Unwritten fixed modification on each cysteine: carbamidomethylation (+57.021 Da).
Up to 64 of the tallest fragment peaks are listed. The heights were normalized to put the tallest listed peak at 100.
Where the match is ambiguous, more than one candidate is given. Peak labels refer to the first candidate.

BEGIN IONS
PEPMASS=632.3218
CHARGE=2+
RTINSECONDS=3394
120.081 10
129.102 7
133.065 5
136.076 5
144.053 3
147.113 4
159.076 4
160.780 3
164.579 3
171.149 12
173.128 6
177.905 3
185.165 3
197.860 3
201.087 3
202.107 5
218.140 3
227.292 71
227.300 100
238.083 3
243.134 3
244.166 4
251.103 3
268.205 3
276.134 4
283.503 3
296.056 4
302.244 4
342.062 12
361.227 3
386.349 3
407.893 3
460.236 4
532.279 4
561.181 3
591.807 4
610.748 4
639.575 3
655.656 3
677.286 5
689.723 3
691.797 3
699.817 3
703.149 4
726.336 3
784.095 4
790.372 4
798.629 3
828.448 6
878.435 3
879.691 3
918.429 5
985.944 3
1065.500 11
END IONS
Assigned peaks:
* 147.113 = y1
* 677.286 = y5
* 790.372 = y6
* 918.429 = y7
* 1065.500 = y8
* 129.102 = y1-H2O
* 171.149 = a2
* 120.081 = immonium F
Shortlist: {"VVFQIWDNDK": "90%"}
Calculated monoisotopic mass: 1262.6295 Da | Precursor error: -0.4 ppm | Cleavages seen: 5 of 9 | Source protein: Dysferlin (DYSF, O75923) | Protein positions: 1906-1915

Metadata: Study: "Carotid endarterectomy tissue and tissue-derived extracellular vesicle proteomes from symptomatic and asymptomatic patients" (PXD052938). Sample origin: Homo sapiens. Proteolysis: trypsin. The instrument was Orbitrap Exploris 480, and the fragmentation method was HCD.